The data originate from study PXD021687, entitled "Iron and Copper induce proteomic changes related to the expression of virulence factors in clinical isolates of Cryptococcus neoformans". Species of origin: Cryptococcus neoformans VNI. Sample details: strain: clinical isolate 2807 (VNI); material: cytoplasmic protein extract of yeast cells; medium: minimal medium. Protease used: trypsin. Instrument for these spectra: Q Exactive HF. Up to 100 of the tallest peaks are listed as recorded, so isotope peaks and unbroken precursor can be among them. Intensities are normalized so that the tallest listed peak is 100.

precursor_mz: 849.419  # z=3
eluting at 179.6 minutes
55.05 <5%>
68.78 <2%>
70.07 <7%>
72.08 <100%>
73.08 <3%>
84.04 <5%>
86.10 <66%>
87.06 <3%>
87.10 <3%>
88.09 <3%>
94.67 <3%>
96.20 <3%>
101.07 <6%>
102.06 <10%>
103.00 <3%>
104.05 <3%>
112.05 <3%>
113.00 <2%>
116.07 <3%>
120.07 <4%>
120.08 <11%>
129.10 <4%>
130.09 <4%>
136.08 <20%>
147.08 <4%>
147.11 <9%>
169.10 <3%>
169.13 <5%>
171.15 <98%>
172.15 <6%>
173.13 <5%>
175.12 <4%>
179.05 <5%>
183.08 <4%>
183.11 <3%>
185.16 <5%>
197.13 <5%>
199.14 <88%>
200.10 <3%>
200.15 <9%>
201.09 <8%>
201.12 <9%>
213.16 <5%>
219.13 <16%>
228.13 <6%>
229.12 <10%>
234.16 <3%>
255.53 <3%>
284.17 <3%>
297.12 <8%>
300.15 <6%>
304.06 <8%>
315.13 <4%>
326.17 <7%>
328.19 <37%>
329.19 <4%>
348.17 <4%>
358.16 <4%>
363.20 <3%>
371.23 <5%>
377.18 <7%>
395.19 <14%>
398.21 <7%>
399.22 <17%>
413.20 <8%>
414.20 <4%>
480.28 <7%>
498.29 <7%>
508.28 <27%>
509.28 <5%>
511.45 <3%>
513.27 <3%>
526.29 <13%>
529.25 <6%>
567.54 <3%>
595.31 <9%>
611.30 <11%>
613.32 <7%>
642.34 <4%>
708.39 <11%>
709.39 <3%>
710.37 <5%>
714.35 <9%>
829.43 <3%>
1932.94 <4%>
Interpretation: VVEANGEDLDSLYSAIVEIMNHK (confidence 90%)
Modifications: none
Formula: C110H176N28O39S
Theoretical neutral mass: 2545.2370 Da
Organism: Cryptococcus neoformans
Residues whose order the peaks leave open: G6-E18
Peak assignments:
mz,ion
147.11,y1
284.17,y2
398.21,y3
529.25,y4
642.34,y5
199.14,b2
328.19,b3
399.22,b4
513.27,b5
129.10,y1-H2O
130.09,y1-NH3
171.15,a2
371.23,a4
173.13,int SL-CO
183.08,int EA-H2O
183.11,int SL-H2O
185.16,int IV-CO
201.09,int EA
201.12,int SL
213.16,int IV
229.12,int VE
297.12,int EAN-H2O
300.15,int VEA
315.13,int EAN
358.16,int EDL
414.20,int VEAN
72.08,imm. V
84.04,imm. E-H2O
86.10,imm. L/I
87.06,imm. N
102.06,imm. E
104.05,imm. M
136.08,imm. Y
73.08,imm. V 13C
87.10,imm. L/I 13C
172.15,a2 13C
200.15,b2 13C
329.19,b3 13C